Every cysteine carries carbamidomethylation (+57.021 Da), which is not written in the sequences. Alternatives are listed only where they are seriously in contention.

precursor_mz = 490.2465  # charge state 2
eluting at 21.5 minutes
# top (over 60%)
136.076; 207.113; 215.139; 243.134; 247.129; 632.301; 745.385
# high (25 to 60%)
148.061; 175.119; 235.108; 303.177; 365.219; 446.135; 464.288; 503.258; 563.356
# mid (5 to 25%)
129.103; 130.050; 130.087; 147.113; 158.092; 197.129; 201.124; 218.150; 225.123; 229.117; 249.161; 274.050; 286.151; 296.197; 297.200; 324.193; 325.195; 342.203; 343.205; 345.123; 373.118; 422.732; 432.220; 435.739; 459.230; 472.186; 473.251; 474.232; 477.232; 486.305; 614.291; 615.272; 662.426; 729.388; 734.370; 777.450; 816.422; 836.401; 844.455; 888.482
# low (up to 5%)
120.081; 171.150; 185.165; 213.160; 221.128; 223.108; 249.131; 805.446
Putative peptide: AYLEAEQR, probability 0.99
Elemental formula: C42H66N12O15
Calculated mass: 978.4771 Da
Error: +1.4 ppm
Cleavages seen: 6 of 7
Protein: UPF0342 protein Moth_0821 (Moth_0821, Q2RKA1)
Species: Moorella thermoacetica
Specificity: one end was not made by the enzyme
Order taken from the database: A1-Y2
Matched peaks:
  745.385 y6+
  207.113 a2+
  136.076 immonium Y
  243.134 internal LE
  632.301 y5+
  215.139 internal LE-CO
  503.258 y4+
  235.108 b2+
  303.177 y2+
  175.119 y1+
  225.123 internal LE-H2O
  614.291 y5-H2O+
  432.220 y3+
  286.151 y2-NH3+
  158.092 y1-NH3+
  615.272 y5-NH3+
  477.232 b4+

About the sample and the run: The sample was prepared from Moorella thermoacetica ATCC 39073. Recorded for this sample: strain: ATCC 39073. Digestion of the proteins employed trypsin. Instrument: Orbitrap Fusion Lumos; fragmentation: HCD.